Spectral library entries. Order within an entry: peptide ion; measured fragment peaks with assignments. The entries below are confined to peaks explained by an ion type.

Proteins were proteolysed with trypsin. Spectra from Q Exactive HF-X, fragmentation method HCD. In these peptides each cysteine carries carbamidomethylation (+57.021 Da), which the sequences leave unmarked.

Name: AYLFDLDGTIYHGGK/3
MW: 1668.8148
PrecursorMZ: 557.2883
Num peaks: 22
120.083 46 Imm-F
129.104 19 y1-H2O
130.088 9 y1-NH3
136.078 96 Imm-Y
147.115 20 y1
207.116 100 a2
235.111 64 b2
261.161 30 y3
348.196 8 b3
376.193 26 LFD internal
398.220 18 y4
530.783 9 y10 2+
561.283 22 y5
588.293 8 y11 2+
661.832 16 y12 2+
674.371 12 y6
718.376 7 y13 2+
775.418 5 y7
832.446 27 y8
947.470 32 y9
1060.560 11 y10
1175.586 18 y11
Confidence: very strong

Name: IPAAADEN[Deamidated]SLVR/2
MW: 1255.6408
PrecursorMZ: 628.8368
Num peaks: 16
175.122 40 y1
183.152 16 a2
211.147 17 b2
257.166 8 y2-NH3
282.185 9 b3
325.230 6 a4
353.225 7 b4
474.311 23 y4
572.294 100 y11 2+
589.339 14 y5
718.382 16 y6
833.412 18 y7
904.451 23 y8
975.490 31 y9
1046.524 30 y10
1143.579 9 y11
Confidence: very strong

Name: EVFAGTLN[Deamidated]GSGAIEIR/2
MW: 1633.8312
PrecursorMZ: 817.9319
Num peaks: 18
102.057 27 a1
120.083 52 Imm-F
175.122 23 y1
201.126 39 a2
229.122 46 b2
288.207 21 y2
358.181 25 b3-H2O
376.192 25 b3
417.254 13 y3
587.292 13 b6-H2O
745.436 12 y7
802.454 35 y8
917.482 100 y9
1030.569 42 y10
1131.614 18 y11
1170.635 10 y12-H2O
1188.639 45 y12
1259.677 23 y13
Confidence: very strong

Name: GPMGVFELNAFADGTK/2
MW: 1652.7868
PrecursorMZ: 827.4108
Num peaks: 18
104.055 19 Imm-M
120.083 29 Imm-F
127.089 38 a2
155.084 52 b2
286.125 17 b3
305.186 26 y3
343.148 31 b4
414.223 70 a5
420.215 15 y4
442.218 39 b5
491.253 22 y5
638.325 16 y6
709.363 15 y7
823.404 31 y8
936.489 34 y9
1065.534 38 y10
1212.607 100 y11
1368.699 31 y13
Confidence: very strong